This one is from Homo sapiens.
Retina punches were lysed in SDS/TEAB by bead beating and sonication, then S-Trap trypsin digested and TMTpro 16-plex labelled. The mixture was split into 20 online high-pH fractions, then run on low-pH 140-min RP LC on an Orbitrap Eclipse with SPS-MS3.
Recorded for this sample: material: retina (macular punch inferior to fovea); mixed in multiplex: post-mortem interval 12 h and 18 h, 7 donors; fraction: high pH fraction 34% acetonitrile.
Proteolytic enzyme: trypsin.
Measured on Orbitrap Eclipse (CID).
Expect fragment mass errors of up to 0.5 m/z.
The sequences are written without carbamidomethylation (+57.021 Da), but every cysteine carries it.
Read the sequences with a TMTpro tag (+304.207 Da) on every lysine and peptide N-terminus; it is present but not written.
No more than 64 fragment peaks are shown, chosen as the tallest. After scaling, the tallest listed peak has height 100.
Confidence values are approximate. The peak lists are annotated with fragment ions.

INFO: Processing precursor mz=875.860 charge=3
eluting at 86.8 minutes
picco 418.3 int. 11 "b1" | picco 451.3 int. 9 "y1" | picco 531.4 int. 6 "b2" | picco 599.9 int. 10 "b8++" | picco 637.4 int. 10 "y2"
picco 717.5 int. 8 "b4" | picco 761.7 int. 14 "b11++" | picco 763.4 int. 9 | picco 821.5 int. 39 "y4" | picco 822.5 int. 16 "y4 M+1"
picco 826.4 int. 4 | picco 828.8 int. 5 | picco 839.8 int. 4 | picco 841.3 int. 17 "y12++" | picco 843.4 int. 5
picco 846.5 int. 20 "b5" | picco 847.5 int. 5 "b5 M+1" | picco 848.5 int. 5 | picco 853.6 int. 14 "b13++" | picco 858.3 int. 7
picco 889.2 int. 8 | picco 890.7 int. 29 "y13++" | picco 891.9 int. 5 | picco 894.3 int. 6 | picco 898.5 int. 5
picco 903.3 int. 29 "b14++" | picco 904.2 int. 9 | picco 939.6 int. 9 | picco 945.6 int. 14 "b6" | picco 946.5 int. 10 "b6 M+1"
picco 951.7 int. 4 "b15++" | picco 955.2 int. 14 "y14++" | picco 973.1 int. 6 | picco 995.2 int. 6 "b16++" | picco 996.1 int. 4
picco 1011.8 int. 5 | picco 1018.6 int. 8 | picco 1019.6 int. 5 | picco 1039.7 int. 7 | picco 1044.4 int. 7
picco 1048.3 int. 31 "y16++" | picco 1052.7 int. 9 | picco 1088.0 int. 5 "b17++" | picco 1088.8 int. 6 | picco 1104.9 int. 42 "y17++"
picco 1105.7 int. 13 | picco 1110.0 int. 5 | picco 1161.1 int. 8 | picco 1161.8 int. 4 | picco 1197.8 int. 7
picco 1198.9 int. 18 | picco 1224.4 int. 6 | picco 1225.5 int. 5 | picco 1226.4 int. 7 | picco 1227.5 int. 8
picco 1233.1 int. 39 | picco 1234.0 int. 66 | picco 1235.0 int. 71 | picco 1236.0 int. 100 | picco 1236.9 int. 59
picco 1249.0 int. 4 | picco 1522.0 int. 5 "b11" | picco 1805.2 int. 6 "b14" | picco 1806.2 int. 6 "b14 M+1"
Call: LLGEEVPRPILPSVPSWK 99%
Monoisotopic mass: 2624.5551 Da | Explained intensity: 41% | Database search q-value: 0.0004 | Order not shown by the fragments: G3-E4, P7-R8, P9-L11, P12-S13